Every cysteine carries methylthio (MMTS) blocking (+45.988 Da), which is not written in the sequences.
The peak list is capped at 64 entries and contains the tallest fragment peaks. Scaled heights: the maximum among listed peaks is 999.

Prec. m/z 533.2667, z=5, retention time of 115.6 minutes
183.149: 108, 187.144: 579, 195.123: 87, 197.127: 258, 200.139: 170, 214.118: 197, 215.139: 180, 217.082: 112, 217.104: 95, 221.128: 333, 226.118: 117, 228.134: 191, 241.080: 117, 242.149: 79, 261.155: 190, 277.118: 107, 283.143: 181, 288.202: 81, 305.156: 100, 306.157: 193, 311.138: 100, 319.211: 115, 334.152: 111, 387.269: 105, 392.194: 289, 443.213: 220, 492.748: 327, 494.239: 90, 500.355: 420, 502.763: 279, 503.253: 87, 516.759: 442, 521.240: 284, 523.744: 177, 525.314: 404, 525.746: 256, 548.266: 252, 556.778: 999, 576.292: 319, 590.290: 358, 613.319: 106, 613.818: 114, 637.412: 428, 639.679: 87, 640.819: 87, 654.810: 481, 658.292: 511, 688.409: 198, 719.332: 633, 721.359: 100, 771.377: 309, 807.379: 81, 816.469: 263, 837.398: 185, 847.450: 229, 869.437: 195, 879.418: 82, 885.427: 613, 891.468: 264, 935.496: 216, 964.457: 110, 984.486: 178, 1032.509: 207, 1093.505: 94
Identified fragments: 261.155 y(2), 392.194 y(3), 521.240 y(4), 658.292 y(5), 771.377 y(6), 885.427 y(7), 443.213 y(7)^2+, 984.486 y(8), 492.748 y(8)^2+, 556.778 y(10)^2+, 613.319 y(11)^2+, 217.082 b(2), 869.437 b(8), 1032.509 b(9), 516.759 b(9)^2+, 590.290 b(10)^2+, 654.810 b(11)^2+, 719.332 b(12)^2+, 548.266 y(10)-NH3^2+, 807.379 y(14)-NH3^2+, 197.127 int. PV, 200.139 int. NL-CO, 214.118 int. VN, 228.134 int. NL, 242.149 int. LGA, 277.118 int. FE, 283.143 int. YF-CO, 311.138 int. YF, 613.818 y(11)^2+ isotope
Best hit: TDKDGRPVYFEELGAVNLHEMNK
Conf.: 99%
Next best: none found
Calculated mass: 2661.2857 Da | Share of listed intensity explained: 55% | Cleavages seen: 14 of 22 | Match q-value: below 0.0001 | Protein match: SEC14 cytosolic factor (SEC14, P24280) | Protein's organism: Saccharomyces cerevisiae | Observed mass: 2661.297 Da

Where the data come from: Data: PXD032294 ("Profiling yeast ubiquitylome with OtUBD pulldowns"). Source organism: Saccharomyces cerevisiae. Experimental condition: material: whole cell lysate, affinity pulldown eluate; medium: YPD; time: mid-exponential phase. Proteolytic enzyme: trypsin. Instrument of acquisition: Q Exactive.